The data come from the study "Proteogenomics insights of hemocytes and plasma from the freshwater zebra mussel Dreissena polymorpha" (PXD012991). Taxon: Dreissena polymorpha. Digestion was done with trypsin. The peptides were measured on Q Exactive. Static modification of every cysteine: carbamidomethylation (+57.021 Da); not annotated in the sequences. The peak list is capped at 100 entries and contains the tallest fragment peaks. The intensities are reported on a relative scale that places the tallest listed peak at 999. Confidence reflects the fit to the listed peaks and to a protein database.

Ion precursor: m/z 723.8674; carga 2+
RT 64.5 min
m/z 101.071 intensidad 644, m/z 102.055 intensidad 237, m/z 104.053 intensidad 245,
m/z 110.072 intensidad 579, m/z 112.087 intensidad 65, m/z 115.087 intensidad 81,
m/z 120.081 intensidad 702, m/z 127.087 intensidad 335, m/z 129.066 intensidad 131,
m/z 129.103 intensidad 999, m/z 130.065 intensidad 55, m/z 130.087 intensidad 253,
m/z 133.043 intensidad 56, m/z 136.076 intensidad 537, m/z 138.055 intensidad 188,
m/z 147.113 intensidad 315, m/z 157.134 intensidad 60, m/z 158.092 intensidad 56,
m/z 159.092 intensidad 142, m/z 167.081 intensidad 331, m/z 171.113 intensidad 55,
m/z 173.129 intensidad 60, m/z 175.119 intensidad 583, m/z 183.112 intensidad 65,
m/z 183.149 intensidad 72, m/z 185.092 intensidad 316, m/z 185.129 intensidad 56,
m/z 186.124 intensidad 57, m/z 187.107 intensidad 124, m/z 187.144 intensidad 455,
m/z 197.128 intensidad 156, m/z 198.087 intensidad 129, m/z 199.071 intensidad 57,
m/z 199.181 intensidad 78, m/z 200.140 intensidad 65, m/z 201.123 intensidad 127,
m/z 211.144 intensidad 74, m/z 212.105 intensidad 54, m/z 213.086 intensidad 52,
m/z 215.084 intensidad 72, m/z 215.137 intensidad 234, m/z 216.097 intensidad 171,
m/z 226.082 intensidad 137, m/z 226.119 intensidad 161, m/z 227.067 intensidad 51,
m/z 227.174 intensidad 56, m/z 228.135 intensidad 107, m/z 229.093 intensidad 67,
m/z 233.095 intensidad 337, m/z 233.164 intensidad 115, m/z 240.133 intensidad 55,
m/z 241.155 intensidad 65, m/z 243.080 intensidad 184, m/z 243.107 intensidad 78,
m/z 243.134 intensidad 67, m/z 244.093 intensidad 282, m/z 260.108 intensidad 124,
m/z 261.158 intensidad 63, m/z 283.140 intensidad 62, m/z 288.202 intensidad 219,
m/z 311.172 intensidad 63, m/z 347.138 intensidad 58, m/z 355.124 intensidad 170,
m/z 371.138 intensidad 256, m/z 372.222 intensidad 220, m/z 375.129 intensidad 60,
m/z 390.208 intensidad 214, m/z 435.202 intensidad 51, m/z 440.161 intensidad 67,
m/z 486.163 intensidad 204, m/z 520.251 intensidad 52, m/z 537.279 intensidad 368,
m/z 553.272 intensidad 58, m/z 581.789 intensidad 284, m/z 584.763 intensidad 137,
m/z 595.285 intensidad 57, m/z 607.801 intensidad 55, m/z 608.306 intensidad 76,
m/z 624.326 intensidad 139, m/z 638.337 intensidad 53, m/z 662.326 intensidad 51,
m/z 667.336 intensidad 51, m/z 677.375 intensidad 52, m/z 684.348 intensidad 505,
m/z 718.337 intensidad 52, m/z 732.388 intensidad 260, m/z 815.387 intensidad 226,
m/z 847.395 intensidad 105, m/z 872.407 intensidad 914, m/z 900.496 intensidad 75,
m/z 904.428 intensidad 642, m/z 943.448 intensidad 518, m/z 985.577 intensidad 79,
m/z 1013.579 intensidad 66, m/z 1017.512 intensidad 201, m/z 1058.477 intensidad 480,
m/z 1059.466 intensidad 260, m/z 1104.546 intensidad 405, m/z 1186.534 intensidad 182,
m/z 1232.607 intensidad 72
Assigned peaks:
101.071  immonium Q
104.053  immonium M
112.087  immonium R-NH3
158.092  y(1)-NH3
175.119  y(1)
187.144  a(2)
197.128  b(2)-H2O
215.137  b(2)
288.202  y(2)
607.801  y(11)-H2O^2
608.306  y(11)-H2O^2+i
732.388  y(6)
847.395  y(7)
904.428  y(8)
1017.512  y(9)
1104.546  y(10)
1232.607  y(11)
Peptide call: TLQSLGDMANQLR, probability 90%
Molecular formula: C59H103N19O21S
Theoretical neutral mass: 1445.7297 Da
Mass error: -6.5 ppm
Explained intensity: 23%
Bonds covered: 8 of 12
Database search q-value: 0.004
Observed mass: 1445.720 Da
Another precursor seems to contribute: EMQDAGMFFTNR [z=2] - y(3) 390.208, y(4) 537.279, y(5) 684.348, y(6) 815.387, y(7) 872.407, y(8) 943.448, y(9) 1058.477, y(10) 1186.534